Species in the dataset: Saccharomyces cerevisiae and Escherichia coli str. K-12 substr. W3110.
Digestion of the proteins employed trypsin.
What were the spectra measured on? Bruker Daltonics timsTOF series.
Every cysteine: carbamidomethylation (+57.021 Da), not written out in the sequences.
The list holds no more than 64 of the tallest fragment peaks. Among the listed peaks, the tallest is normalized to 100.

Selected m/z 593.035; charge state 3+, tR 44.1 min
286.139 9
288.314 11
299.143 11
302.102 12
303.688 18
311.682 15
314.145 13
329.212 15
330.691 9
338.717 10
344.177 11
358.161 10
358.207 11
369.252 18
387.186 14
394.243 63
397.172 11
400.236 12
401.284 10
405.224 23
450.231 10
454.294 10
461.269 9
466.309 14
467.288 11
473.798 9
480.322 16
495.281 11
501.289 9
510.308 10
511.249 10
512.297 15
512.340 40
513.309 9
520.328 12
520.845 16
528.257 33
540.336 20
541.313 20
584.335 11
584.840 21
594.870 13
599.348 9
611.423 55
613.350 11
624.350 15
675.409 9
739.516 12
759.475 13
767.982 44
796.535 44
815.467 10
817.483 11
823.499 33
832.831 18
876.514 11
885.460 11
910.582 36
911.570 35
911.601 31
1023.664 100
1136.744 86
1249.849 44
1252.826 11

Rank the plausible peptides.
IEN[+0.9840]GLLLLNGKPLLIR
Conf.: 98%

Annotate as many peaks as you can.
1023.664 y9, 1136.744 y10, 611.423 y5, 796.535 y7, 1249.849 y11, 767.982 y14²⁺, 512.340 y9²⁺, 910.582 y8, 528.257 b5, 823.499 y15-H2O²⁺, 759.475 y14-NH3²⁺, 739.516 y6, 397.172 b4-H2O, 358.161 b3, 511.249 b5-NH3, 401.284 y3, 286.139 int. N[+0.9840]GL

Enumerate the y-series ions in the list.
y3, y5, y6, y7, y8, y9, y10, y11 and y14.

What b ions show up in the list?
b3 and b5.

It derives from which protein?
Beta-galactosidase (lacZ, Q8X685, Escherichia coli), residues 338 to 353.